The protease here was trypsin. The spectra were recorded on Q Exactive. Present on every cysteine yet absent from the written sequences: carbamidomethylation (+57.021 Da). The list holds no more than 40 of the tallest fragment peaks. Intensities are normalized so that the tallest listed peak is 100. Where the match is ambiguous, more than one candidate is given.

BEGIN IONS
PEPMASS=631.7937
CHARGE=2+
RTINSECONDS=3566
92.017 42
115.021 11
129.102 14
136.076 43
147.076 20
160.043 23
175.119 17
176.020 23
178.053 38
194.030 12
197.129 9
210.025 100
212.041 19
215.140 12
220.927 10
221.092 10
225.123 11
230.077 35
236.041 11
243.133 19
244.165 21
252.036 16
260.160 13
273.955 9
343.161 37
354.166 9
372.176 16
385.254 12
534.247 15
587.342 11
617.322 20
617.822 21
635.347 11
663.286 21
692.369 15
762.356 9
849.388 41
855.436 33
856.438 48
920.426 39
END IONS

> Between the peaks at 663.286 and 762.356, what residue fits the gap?
Subtraction gives 99.070, which matches the residue mass of valine (V) (99.068).

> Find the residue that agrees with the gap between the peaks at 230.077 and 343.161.
The difference is 113.084, which corresponds to leucine or isoleucine (L/I), residue mass 113.084.

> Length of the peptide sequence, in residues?
The peptide has 11 residues.

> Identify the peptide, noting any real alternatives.
* NDLASVEACQR: firm, 99%

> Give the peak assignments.
175.119: y1
534.247: y4
663.286: y5
762.356: y6
849.388: y7
920.426: y8
230.077: b2
343.161: b3

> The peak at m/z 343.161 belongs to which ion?
m/z 343.161 is due to b3, that is, the first 3 residues (NDL), charge 1+.

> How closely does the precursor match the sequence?
Calculation gives m/z 631.7933, hence an error of +0.6 ppm.